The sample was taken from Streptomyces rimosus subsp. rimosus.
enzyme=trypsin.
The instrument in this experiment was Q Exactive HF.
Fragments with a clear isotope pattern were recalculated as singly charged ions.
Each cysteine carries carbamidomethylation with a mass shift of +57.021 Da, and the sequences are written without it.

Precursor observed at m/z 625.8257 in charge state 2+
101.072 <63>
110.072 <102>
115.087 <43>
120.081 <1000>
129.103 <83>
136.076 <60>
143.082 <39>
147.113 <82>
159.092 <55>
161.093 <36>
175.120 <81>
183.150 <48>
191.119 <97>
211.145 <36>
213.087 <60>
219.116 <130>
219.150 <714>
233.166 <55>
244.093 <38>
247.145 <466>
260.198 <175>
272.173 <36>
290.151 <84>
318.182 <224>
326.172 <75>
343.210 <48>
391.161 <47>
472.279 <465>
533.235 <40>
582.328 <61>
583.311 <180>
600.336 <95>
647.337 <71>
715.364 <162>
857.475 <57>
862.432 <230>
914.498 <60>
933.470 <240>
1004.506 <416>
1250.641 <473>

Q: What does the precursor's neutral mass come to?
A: Taking the proton mass 1.00728 off the m/z and then multiplying by 2 gives 1249.637 Da.

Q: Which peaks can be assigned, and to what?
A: 120.081: imm F; 219.150: a2; 1250.641: parent; 247.145: b2; 472.279: y4; 1004.506: y9; 933.470: y8; 862.432: y7; 318.182: b3; 583.311: y5-17; 260.198: y2; 715.364: y6; 600.336: y5; 290.151: internal FAA; 129.103: y1-18; 147.113: y1; 326.172: internal PDL; 101.072: imm Q; 582.328: y5-18; 213.087: internal PD; 391.161: internal FDQ; 115.087: internal AA-28; 143.082: internal AA; 244.093: internal DQ

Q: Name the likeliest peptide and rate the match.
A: VFAAFDQPDLK [99%]

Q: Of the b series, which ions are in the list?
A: b2 and b3.